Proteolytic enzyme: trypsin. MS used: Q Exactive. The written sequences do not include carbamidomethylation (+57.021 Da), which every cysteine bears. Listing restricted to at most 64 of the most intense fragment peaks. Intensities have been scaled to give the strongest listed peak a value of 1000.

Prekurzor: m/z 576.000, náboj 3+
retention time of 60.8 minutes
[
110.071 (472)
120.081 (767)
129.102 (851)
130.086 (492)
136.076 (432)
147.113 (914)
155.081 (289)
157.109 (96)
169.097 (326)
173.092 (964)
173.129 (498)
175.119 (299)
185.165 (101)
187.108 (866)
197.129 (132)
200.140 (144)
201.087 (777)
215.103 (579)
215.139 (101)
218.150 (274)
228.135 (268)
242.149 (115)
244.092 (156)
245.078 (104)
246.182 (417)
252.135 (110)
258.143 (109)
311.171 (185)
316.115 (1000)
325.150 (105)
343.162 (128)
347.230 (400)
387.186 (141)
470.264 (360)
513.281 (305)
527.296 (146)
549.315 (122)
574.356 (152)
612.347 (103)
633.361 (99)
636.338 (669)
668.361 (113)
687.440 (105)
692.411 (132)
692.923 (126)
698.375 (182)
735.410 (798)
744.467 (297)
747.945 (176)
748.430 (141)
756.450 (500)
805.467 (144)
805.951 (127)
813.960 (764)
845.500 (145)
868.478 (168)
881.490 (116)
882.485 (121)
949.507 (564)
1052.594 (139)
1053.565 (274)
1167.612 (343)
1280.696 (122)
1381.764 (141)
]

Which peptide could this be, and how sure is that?
VDQLRPTATGLNLTVK (99%)

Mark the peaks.
147.113 [y1] | 246.182 [y2] | 347.230 [y3] | 574.356 [y5] | 687.440 [y6] | 744.467 [y7] | 845.500 [y8] | 756.450 [y14^2] | 813.960 [y15^2] | 215.103 [b2] | 343.162 [b3] | 612.347 [b5] | 881.490 [b8] | 129.102 [y1-18] | 130.086 [y1-17] | 549.315 [y11-17^2] | 325.150 [b3-18] | 187.108 [a2] | 513.281 [internal-DQLR]

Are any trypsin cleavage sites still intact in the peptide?
None were missed.

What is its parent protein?
Single-stranded DNA binding protein Ssb-like OB fold domain-containing protein (LOC101251472, A0A3Q7GCI1), residues 14 to 29.

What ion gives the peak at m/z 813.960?
m/z 813.960: y15^2, the last 15 residues (DQLRPTATGLNLTVK), charge 2+.